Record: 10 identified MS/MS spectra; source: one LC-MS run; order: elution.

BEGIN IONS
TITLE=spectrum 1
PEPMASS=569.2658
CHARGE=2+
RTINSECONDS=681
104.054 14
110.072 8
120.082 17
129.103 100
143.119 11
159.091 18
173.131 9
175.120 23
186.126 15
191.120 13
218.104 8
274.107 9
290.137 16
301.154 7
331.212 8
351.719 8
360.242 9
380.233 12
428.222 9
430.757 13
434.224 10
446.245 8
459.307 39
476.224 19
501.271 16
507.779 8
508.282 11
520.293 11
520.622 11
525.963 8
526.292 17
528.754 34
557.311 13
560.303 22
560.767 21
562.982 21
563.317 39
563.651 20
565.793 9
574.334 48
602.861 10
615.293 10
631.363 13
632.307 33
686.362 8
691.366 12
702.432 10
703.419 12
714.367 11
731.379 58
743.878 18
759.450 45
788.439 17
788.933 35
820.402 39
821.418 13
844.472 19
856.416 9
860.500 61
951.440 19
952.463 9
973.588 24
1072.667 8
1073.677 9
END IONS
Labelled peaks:
175.120	y1 +R
434.224	y3 +MQ
691.366	y5 +EK
820.402	y6 +E
951.440	y7 +M
476.224	y7 2+
290.137	a2
104.054	Imm-M
159.091	Imm-W
Peptide candidates:
  WMEEKMQR, probability 0.90
Chemical formula: C48H76N14O14S2 | Monoisotopic mass: 1136.5107 Da | Bond coverage: 5 of 7 | Protein: Fumarate reductase/succinate dehydrogenase flavoprotein domain protein (DEACI_3800, A0A8S0Y4W5)
Probable second peptide in the scan: KGDTVMVITGKDVGRK (3+, m/z 568.66): b2 186.126, b3 301.154, y4 459.307, b5 501.271, y5 574.334, b6 632.307, y6 702.432, b7 731.379, y7 759.450, y8 860.500, y9 973.588

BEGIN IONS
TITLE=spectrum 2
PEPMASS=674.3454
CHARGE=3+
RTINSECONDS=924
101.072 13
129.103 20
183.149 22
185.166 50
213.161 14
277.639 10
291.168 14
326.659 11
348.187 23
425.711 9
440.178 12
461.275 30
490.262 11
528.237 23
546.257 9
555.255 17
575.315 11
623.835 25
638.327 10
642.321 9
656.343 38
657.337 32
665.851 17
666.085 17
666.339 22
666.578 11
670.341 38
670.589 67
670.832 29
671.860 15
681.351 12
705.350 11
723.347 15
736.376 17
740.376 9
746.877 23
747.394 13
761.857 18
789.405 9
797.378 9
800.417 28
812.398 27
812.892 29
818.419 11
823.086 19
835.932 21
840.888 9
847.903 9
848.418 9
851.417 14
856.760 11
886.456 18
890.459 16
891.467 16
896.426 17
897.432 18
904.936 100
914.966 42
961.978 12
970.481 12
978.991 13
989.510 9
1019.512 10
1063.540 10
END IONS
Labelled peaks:
623.835	y11 2+
681.351	y12 2+ +D
746.877	y13 2+ +M
812.398	y14 2+ +M
904.936	y16 2+ +GQ
213.161	b2 +VI
129.103	y1-H2O
896.426	y16-NH3 2+
642.321	b6-H2O
185.166	a2
101.072	Imm-Q
Peptide candidates:
  VIGQMMDGYAARQPERAK, probability 0.90
Chemical formula: C85H141N27O26S2 | Monoisotopic mass: 2019.9982 Da | Bond coverage: 5 of 17 | Protein: Exo-alpha-sialidase (DEACI_2063, A0A8S0Y4R9)

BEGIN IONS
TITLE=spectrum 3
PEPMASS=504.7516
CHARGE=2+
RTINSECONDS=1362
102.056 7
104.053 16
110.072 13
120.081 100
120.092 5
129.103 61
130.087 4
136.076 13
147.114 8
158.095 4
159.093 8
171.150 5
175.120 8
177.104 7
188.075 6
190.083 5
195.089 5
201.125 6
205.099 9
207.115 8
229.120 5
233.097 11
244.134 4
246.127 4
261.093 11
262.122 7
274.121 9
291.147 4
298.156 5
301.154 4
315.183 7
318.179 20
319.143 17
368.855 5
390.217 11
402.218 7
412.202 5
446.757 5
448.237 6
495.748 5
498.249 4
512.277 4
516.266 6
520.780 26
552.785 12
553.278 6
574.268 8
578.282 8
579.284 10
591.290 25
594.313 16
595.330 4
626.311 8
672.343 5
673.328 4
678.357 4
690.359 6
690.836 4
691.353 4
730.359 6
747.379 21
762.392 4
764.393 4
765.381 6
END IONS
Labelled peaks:
190.083	y2 +NG
318.179	y3 +K
591.290	y5 +SW
690.359	y6 +V
747.379	y7 +G
262.122	b3 +GGF
319.143	b4 +G
301.154	y3-NH3
574.268	y5-NH3
672.343	y6-H2O
673.328	y6-NH3
730.359	y7-NH3
291.147	a4
495.748	precursor-H2O 2+
402.218	internal SWK
120.081	Imm-F
159.093	Imm-W
Peptide candidates:
  GGFGVSWKNG, probability 0.99
Chemical formula: C46H65N13O13 | Monoisotopic mass: 1007.4825 Da | Bond coverage: 5 of 9 | Protein: Ferredoxin-like protein (DEACI_2544, A0A8S0WPF0)

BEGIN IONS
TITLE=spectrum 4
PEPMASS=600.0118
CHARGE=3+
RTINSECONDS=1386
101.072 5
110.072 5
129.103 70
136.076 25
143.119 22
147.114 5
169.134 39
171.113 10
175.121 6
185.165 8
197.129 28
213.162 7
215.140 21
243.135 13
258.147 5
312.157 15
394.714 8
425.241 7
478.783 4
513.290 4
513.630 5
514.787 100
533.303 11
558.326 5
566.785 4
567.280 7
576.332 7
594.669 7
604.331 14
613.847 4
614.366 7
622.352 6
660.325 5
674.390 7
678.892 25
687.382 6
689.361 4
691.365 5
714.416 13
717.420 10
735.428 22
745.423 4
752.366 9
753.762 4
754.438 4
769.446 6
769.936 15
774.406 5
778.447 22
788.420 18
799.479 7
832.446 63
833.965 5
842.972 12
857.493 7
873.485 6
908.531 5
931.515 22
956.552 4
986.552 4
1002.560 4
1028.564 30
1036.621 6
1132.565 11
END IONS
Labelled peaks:
147.114	y1 +K
745.423	y6
1002.560	y8 +EK
558.326	y9 2+ +L
622.352	y10 2+ +Q
678.892	y11 2+ +I
714.416	y12 2+ +A
778.447	y13 2+ +Q
842.972	y14 2+ +E
243.135	b2 +LE
129.103	y1-H2O
613.847	y10-NH3 2+
769.446	y13-H2O 2+
769.936	y13-NH3 2+
833.965	y14-H2O 2+
215.140	a2
101.072	Imm-Q
Peptide candidates:
  LEQAIQLEKEIAERK, probability 0.99
Chemical formula: C78H136N22O26 | Monoisotopic mass: 1796.9996 Da | Bond coverage: 9 of 14 | Protein: Nuclease SbcCD subunit C (DEACI_0396, A0A8S0VVR2)
Probable second peptide in the scan: AVPVDLASGIEK (2+, m/z 599.84): b2 171.113, y6 604.331, y7 717.420, y8 832.446, y9 931.515, y10 1028.564

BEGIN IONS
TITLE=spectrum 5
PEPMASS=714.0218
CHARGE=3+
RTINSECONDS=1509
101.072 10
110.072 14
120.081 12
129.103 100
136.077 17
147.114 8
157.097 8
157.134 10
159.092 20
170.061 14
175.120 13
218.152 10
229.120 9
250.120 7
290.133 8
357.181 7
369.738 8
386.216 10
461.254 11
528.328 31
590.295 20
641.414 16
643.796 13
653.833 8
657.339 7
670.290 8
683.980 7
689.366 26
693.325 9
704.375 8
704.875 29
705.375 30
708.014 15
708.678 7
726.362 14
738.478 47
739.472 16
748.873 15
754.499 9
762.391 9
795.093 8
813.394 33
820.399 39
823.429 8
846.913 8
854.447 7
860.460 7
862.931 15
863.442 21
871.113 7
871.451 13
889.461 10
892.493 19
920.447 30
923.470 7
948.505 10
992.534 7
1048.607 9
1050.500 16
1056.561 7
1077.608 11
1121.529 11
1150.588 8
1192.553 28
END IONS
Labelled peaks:
175.120	y1 +R
461.254	y5
590.295	y6 +E
689.366	y7 +V
820.399	y8 +M
948.505	y9 +K
1050.500	b10
1121.529	b11 +A
1192.553	b12 +A
726.362	b14 2+ +KM
708.014	precursor-H2O 3+
357.181	internal VEAG
136.077	Imm-Y
Peptide candidates:
  ASGGIRTYEDAAKMVEAGASR, probability 0.90
Chemical formula: C88H146N28O32S | Monoisotopic mass: 2139.0379 Da | Bond coverage: 8 of 20 | Protein: Deoxyribose-phosphate aldolase (deoC, A0A8S0X4I7)

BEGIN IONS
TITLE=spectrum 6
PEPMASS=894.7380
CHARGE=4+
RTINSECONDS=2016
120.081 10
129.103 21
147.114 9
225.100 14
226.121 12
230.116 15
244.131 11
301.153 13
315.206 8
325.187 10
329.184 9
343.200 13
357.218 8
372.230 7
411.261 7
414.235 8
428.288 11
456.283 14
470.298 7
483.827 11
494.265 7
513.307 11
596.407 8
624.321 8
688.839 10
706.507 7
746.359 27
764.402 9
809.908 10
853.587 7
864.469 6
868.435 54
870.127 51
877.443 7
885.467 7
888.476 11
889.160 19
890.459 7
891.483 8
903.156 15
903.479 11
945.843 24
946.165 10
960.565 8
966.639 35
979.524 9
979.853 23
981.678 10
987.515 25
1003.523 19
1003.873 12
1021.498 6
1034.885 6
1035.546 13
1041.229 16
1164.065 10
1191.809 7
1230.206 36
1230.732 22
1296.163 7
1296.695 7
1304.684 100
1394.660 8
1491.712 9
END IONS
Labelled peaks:
147.114	y1 +K
888.476	y8
1035.546	y9 +F
1304.684	y23 2+
870.127	y23 3+
903.156	y24 3+ +V
945.843	y26 3+ +GA
979.524	y27 3+ +T
244.131	b3 +VGS
343.200	b4 +V
456.283	b5 +I
329.184	y3-NH3
1296.163	y23-NH3 2+
226.121	b3-H2O
325.187	b4-H2O
129.103	a2
315.206	a4
428.288	a5
890.459	precursor-NH3 4+
230.116	internal ATG
301.153	internal TAQ
357.218	internal KLD
414.235	internal ITAQ
120.081	Imm-F
979.853	y27 3+ iso1
Peptide candidates:
  VGSVILATGAVPYDATKLDHLAYGKFDNVITAQK, probability 0.90
Chemical formula: C163H259N41O49 | Monoisotopic mass: 3574.9035 Da | Bond coverage: 10 of 33 | Protein: CoB--CoM heterodisulfide reductase 1 iron-sulfur subunit A (DEACI_0457, A0A8S0W1S7)

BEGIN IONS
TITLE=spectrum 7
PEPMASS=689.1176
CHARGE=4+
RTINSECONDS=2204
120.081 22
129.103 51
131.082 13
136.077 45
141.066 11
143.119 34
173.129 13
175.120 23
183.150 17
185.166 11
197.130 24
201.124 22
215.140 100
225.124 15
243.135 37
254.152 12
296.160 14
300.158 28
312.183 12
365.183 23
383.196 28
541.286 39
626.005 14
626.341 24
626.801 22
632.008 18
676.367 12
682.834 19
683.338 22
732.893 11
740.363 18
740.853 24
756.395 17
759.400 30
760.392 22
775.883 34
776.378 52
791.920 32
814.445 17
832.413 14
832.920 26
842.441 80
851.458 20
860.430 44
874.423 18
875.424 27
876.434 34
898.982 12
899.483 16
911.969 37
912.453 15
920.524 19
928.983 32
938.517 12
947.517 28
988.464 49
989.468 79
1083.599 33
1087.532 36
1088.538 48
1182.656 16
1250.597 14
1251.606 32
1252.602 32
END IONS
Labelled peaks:
920.524	y8
1083.599	y9 +Y
1182.656	y10 +V
756.395	y13 2+ +DDV
791.920	y14 2+ +A
842.441	y15 2+ +T
898.982	y16 2+ +L
947.517	y17 2+ +P
632.008	y17 3+
899.483	y24 3+
860.430	b8
129.103	y1-H2O
201.124	y2-NH3
938.517	y17-H2O 2+
143.119	a2
383.196	internal GDPL
120.081	Imm-F
136.077	Imm-Y
Peptide candidates:
  GIKFQNGDPLTADDVVYTFNRLAAK, probability 0.90
Chemical formula: C124H193N33O38 | Monoisotopic mass: 2752.4184 Da | Bond coverage: 9 of 24 | Protein: Heme-binding protein A (DEACI_0294, A0A8S0W1P5)
Probable second peptide in the scan: ELASLADLYVNDAFGTAHR (3+, m/z 688.35): y1 175.120, b2 243.135, y5 541.286, y8 874.423, y9 988.464, y10 1087.532, y11 1250.597

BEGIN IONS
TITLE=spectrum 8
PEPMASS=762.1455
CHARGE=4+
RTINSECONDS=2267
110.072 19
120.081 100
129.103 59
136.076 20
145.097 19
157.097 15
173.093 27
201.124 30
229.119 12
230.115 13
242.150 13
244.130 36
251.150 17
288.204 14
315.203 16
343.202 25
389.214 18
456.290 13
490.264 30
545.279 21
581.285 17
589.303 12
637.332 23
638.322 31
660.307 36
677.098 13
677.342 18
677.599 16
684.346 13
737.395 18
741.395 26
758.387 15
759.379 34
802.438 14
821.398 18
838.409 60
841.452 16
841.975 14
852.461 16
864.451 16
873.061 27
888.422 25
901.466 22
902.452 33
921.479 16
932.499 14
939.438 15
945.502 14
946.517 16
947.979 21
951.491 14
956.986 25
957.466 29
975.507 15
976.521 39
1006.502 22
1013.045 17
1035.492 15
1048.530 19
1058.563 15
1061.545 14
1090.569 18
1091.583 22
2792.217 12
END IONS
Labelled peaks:
389.214	y5
490.264	y6 +T
637.332	y7 +F
838.409	y9 +SN
951.491	y10 +I
173.093	b2 +TA
244.130	b3 +A
343.202	b4 +V
129.103	y1-H2O
145.097	a2
315.203	a4
230.115	internal TAG
242.150	internal AAV
120.081	Imm-F
136.076	Imm-Y
Peptide candidates:
  TAAVIVDQKSDYAKGLADTFISNFTAGGGK, probability 0.90
Chemical formula: C135H213N35O45 | Monoisotopic mass: 3044.5455 Da | Bond coverage: 8 of 29 | Protein: Extracellular ligand-binding receptor (DEACI_0435, A0A8S0XAH4)

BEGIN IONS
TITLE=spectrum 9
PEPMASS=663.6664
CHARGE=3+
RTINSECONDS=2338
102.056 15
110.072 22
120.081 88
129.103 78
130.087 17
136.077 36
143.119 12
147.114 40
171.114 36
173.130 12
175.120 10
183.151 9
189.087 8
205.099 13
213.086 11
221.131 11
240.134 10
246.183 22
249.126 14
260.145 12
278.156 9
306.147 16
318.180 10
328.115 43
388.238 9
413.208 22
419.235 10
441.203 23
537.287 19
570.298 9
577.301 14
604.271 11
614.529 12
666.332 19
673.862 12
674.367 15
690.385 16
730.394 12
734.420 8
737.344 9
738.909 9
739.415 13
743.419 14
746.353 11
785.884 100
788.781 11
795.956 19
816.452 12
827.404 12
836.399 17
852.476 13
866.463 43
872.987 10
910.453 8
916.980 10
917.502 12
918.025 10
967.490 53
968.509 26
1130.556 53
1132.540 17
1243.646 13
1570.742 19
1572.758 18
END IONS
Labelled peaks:
147.114	y1 +K
278.156	y2 +M
537.287	y4 +MK
666.332	y5 +E
866.463	y7 +SL
967.490	y8 +T
1130.556	y9 +Y
1243.646	y10 +I
737.344	y12 2+ +DD
1570.742	y13 +P
785.884	y13 2+
836.399	y14 2+ +T
171.114	b2 +IG
318.180	b3 +F
419.235	b4 +T
129.103	y1-H2O
130.087	y1-NH3
260.145	y2-H2O
388.238	y3-H2O
827.404	y14-H2O 2+
143.119	a2
189.087	internal TS
205.099	internal GF
213.086	internal PD
306.147	internal GFT
328.115	internal PDD
102.056	Imm-E
120.081	Imm-F
136.077	Imm-Y
Peptide candidates:
  IGFTPDDIYTSLEMKMK, probability 0.99
Chemical formula: C89H141N19O28S2 | Monoisotopic mass: 1987.9635 Da | Bond coverage: 12 of 16 | Protein: Cytochrome-c3 hydrogenase, gamma subunit (DEACI_4123, A0A8S0X7G8)

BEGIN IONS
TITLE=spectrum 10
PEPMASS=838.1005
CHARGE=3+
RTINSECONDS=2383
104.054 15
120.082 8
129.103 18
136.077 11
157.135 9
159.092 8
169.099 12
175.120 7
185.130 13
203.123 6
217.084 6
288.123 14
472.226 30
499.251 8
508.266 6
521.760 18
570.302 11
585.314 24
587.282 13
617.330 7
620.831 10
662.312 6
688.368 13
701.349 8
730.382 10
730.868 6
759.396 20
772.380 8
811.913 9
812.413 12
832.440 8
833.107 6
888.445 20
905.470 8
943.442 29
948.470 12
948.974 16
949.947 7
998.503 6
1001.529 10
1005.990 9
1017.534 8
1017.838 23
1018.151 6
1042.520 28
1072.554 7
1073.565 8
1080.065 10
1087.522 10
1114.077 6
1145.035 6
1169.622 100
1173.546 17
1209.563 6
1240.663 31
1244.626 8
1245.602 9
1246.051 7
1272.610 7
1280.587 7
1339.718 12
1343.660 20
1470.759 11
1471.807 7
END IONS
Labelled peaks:
175.120	y1 +R
617.330	y5
688.368	y6 +A
759.396	y7 +A
888.445	y8 +E
1001.529	y9 +L
1072.554	y10 +A
1169.622	y11 +P
585.314	y11 2+
1240.663	y12 +A
620.831	y12 2+
1339.718	y13 +V
1470.759	y14 +M
570.302	b6
701.349	b7 +M
772.380	b8 +A
943.442	b10 +NG
472.226	b10 2+
1042.520	b11 +V
521.760	b11 2+
1173.546	b12 +M
587.282	b12 2+
1272.610	b13 +V
1343.660	b14 +A
948.470	b20 2+
1244.626	a13
157.135	internal AL-CO
169.099	internal AP
185.130	internal AL
104.054	Imm-M
948.974	b20 2+ iso1
1073.565	y10 iso1
Peptide candidates:
  GRDAAVMANGVMVAPALEAAEELAR, probability 0.99
Chemical formula: C105H178N32O35S2 | Monoisotopic mass: 2511.2574 Da | Bond coverage: 15 of 24 | Protein: Transketolase C-terminal/Pyruvate-ferredoxin oxidoreductase domain II (DEACI_0330, A0A8S0VVK4)

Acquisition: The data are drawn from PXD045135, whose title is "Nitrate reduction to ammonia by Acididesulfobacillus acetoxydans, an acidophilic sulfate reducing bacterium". Taxonomy: Acididesulfobacillus acetoxydans. Experimental condition: strain: DSM 29876; material: cells; medium: anoxic basal medium with glycerol and yeast extract; time: mid-exponential phase; treatment: sulfate as electron acceptor (20 mM sulfate). The digestion used trypsin. Mass spectrometer: Orbitrap Exploris 480. Fragmentation method: HCD.